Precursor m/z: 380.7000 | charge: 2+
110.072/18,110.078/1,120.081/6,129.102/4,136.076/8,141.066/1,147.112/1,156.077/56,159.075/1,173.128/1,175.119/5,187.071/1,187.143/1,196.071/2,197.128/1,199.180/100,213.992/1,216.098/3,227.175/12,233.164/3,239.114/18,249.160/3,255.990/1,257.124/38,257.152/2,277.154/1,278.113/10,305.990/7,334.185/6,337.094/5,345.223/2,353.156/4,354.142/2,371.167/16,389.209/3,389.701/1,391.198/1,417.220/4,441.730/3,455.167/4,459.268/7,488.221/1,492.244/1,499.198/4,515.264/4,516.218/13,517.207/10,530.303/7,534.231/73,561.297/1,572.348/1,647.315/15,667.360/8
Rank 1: LIYNTH
Estimated probability: 65%
Not ruled out: LLYNTH - 25%
Neutral mass: 759.385 Da
Peaks accounted for under the best match:
m/z 110.07: imm(H)
m/z 136.08: imm(Y)
m/z 156.08: y1
m/z 199.18: a2
m/z 216.10: NT internal
m/z 227.18: b2
m/z 239.11: y2-H2O
m/z 249.16: IY-CO internal
m/z 257.12: y2
m/z 277.15: IY internal
m/z 278.11: YN internal
m/z 353.16: y3-H2O
m/z 354.14: y3-NH3
m/z 371.17: y3
m/z 391.20: IYN internal
m/z 492.24: IYNT internal
m/z 516.22: y4-H2O
m/z 517.21: y4-NH3
m/z 534.23: y4
m/z 647.32: y5

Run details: Sample organism: Homo sapiens. The technique used to fragment the peptides was HCD.